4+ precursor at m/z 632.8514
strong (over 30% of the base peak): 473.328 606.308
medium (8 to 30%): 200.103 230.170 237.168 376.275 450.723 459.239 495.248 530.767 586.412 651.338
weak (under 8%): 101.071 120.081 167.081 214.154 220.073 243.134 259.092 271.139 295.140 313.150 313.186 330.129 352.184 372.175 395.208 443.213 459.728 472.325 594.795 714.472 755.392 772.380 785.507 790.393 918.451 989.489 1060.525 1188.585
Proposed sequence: (tmt)-NDFPSQAAQIEEALAQLPK(tmt) [secure]
Modifications: a TMT 6/10/11-plex tag on the N-terminus and a TMT 6/10/11-plex tag on K19
Share of listed intensity explained: 78%
Cleavages seen: 12 of 18
Protein match: ABC transporter domain-containing protein (DQK91_05370, A0A6P1ZLV0)
Protein's organism: Oceanidesulfovibrio marinus
Order not fixed by the main ion series: N1-D2, P4-S5, I10-L14
Matched peaks: {"376.275": "y1 +K(tmt)", "473.328": "y2 +P", "237.168": "y2++", "586.412": "y3 +L", "714.472": "y4 +Q", "785.507": "y5 +A", "459.239": "b2 +(tmt)-ND", "606.308": "b3 +F", "790.393": "b5 +PS", "918.451": "b6 +Q", "989.489": "b7 +A", "1060.525": "b8 +A", "1188.585": "b9 +Q", "772.380": "b5-H2O", "200.103": "internal QA", "243.134": "internal IE", "259.092": "internal EE", "271.139": "internal QAA", "295.140": "internal PSQ-H2O", "313.150": "internal PSQ", "313.186": "internal AQI", "330.129": "internal EEA", "372.175": "internal IEE", "443.213": "internal IEEA", "101.071": "immonium Q", "120.081": "immonium F", "230.170": "whole tag"}

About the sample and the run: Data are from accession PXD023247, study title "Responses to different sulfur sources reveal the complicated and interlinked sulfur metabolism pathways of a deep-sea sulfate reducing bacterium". Source organism: Oceanidesulfovibrio marinus. Sample details: run type: fraction series; strain: CS1; material: cells. Enzyme: trypsin. Fragmentation was carried out by HCD, with Q Exactive Plus as the instrument.